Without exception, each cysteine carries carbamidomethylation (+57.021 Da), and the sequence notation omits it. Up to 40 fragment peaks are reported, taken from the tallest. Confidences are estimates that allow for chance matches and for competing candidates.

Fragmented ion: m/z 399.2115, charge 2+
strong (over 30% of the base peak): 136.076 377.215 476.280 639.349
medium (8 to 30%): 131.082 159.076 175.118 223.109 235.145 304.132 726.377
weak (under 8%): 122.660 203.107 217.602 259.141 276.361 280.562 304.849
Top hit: ASYVTTR
P(correct): 0.99
Other possibilities: none
PTMs: none | Chemical formula: C34H56N10O12 | Calculated monoisotopic mass: 796.4079 Da | Share of listed intensity explained: 85% | Bond coverage: 5 of 6 | From protein: Neutral ceramidase (PA0845, Q9I596) | Observed mass: 796.408 Da | Specificity: one end was not made by the enzyme | Residues the ladder does not order: none
Peak labels: {"175.118": "y1 +R", "377.215": "y3 +TT", "476.280": "y4 +V", "639.349": "y5 +Y", "726.377": "y6 +S", "159.076": "b2 +AS", "259.141": "y2-NH3", "304.132": "b3-H2O", "131.082": "a2", "136.076": "immonium Y"}

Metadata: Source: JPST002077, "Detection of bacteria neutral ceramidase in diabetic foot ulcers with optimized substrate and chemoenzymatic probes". Source species: Pseudomonas aeruginosa PAO1. The sample: strain: PAO1. Digestion: trypsin.